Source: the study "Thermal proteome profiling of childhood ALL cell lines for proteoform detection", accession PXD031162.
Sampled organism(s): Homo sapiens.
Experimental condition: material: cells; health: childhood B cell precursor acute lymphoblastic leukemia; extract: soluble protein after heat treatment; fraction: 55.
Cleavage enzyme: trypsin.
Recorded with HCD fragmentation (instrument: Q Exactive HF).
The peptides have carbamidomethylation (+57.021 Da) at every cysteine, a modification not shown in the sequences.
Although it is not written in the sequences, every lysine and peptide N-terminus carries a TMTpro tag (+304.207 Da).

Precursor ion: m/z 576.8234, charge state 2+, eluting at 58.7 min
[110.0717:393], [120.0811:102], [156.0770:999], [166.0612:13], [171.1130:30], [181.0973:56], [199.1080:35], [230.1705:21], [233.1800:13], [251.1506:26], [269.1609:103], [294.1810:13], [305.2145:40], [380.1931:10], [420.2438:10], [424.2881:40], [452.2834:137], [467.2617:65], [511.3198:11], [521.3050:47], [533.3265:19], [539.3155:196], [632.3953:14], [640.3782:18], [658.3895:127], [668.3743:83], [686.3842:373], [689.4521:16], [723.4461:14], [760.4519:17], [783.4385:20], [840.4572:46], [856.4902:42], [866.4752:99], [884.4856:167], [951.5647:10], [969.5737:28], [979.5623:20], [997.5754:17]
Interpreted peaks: immonium H at 110.07 | immonium F at 120.08 | y1 at 156.08 | int. PT-CO at 171.11 | int. PT-H2O at 181.10 | int. PT at 199.11 | y2-H2O at 251.15 | y2 at 269.16 | intact tag at 305.21 | a1 at 424.29 | b1 at 452.28 | y4 at 467.26 | a2 at 511.32 | b2-H2O at 521.31 | b2 at 539.32 | a3 at 658.39 | b3-H2O at 668.37 | b3 at 686.38 | b4 at 783.44 | a5 at 856.49 | b5-H2O at 866.48 | b5 at 884.49 | a6 at 969.57 | b6-H2O at 979.56 | b6 at 997.58
Assignment: FSFPTIH
Probability: 0.99
Alternative assignments: n/a
PTMs: only the fixed ones
Molecular formula: C50[13C]7H82N10[15N]2O13
Theoretical neutral mass: 1151.6300 Da
Error: +2.0 ppm
Share of listed intensity explained: 93%
Cleavages seen: 6 of 6
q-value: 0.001
Source protein: Geranylgeranyl pyrophosphate synthase (GGPS1, O95749)
Protein positions: 213-219
Organism: Homo sapiens
Stretches of unproven order: none